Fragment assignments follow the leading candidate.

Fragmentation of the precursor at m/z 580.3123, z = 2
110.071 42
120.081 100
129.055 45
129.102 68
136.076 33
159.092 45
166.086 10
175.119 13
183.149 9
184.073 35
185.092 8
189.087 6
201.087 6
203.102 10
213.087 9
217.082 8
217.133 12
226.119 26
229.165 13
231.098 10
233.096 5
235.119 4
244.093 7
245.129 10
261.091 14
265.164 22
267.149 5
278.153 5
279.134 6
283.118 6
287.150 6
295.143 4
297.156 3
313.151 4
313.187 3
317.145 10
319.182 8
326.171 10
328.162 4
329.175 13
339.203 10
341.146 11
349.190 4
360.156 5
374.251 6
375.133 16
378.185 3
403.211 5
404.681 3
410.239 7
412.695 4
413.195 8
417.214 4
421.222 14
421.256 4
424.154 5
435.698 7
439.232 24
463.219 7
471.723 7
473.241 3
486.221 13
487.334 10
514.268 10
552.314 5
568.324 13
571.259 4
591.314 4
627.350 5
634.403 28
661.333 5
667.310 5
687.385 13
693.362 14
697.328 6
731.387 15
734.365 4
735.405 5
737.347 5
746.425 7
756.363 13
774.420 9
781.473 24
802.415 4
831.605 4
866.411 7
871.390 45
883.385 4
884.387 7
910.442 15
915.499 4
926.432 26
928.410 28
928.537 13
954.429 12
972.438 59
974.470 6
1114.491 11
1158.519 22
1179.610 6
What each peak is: {"y2 +KM": 278.153, "y3 +A": 349.190, "y6 +PQL": 687.385, "y7 +D": 802.415, "y8 +L": 915.499, "b2 +FP": 245.129, "b4 +LD": 473.241, "a2": 217.133, "imm. F": 120.081}
Matches:
- FPLDPQLAKM (confidence 90%)
Mods: none | Elemental formula: C54H86N12O14S | Bond coverage: 5 of 9 | Protein match: ATP-dependent RNA helicase DHX15 (DHX15, O43143) | Location: 565-574 | Protein's organism: Homo sapiens | Precursor neutral mass: 1158.610 Da

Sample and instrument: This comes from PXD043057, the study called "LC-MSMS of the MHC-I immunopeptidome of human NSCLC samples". Origin (species): Homo sapiens. Proteogenomic study of the MHC class I immunopeptidome of primary non-small cell lung cancer tumors, using sample-specific RNA-seq databases to identify MHC I-associated peptides and classify them as mutated or unmutated tumor antigens. All runs are tumor samples from individual patients, some injected twice, with no treatment or control groups. Sample details: material: lung tumor tissue; clinical group: non-small cell lung carcinoma; extract: MHC class I immunoprecipitation (W6/32), eluted peptides. Enzyme: none (no digestion step). Instrument = orbitrap.